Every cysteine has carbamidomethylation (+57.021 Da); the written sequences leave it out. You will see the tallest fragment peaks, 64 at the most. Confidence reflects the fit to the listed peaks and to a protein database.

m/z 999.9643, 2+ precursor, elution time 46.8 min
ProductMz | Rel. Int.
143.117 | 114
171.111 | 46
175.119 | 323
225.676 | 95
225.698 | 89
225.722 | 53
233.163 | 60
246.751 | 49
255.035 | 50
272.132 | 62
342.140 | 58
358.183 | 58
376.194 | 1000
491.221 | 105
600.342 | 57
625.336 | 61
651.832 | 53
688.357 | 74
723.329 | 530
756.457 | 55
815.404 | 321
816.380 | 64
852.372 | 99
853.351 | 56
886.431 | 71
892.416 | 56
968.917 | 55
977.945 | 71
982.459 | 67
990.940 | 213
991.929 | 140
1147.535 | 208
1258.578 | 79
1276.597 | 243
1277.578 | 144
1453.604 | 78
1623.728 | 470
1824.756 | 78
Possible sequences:
* GLSTGLGDEGGFAPNLDSNR with a sodium ion in place of a proton (+21.982 Da); the site is not settled | 0.40
* something else | 0.60
Neutral mass: 1997.914 Da
Marked peaks:
mz,ion
143.12,a2
171.11,b2
175.12,y1
272.13,y2-NH3
358.18,y3-H2O
376.19,y3
491.22,y4
723.33,b8
815.40,y7
852.37,b9
886.43,y8
1258.58,y12-H2O
1276.60,y12
1453.60,y14-NH3
1623.73,b17

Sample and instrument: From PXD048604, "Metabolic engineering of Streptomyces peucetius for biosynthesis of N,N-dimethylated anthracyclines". Taxonomy: Streptomyces peucetius subsp. caesius. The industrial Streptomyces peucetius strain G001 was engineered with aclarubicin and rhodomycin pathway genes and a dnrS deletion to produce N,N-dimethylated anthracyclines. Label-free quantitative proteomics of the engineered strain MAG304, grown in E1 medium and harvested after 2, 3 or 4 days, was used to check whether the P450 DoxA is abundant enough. Proteins were subjected to digestion with trypsin. MS2 spectra: HCD, acquired on Q Exactive HF.